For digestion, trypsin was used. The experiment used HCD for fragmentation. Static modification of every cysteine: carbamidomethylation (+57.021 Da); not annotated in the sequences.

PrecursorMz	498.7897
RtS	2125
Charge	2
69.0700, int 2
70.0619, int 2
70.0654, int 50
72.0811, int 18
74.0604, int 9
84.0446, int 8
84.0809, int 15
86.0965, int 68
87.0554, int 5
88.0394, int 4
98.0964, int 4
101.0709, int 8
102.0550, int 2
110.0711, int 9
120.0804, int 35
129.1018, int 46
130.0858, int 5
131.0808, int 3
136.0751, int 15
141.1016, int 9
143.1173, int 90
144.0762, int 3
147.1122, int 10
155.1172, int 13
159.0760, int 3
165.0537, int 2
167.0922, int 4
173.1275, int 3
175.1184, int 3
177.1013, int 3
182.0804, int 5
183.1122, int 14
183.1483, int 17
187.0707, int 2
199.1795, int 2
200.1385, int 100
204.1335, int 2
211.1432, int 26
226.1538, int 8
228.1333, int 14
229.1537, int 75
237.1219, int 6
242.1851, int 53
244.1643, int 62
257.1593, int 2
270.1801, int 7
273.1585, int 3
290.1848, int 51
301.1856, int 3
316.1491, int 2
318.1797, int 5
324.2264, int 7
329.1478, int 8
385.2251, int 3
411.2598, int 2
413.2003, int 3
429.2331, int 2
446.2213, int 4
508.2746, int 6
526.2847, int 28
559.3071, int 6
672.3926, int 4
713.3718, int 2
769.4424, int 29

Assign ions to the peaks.
147.1122 is y1+, 244.1643 is y2+, 446.2213 is y4+, 559.3071 is y5+, 672.3926 is y6+, 769.4424 is y7+, 385.2251 is y7++, 228.1333 is b2+, 129.1018 is y1-H2O+, 130.0858 is y1-NH3+, 226.1538 is y2-H2O+, 87.0554 is a1+, 200.1385 is a2+, 316.1491 is int ISD, 324.2264 is int IPL, 411.2598 is int PLIS, 413.2003 is int ISDP, 429.2331 is int LISD, 526.2847 is int PLISD, 70.0654 is imm. P, 84.0809 is imm. K-NH3, 86.0965 is imm. L/I, 88.0394 is imm. D

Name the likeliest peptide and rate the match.
NIPLISDPK, high

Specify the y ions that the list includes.
y1, y2, y4, y5, y6 and y7.

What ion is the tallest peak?
m/z 200.1385 is assigned as a2+, that is, the first 2 residues (NI), charge 1+, minus CO.

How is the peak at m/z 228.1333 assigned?
mz=228.1333; ion=b2+; description=the first 2 residues (NI), charge 1+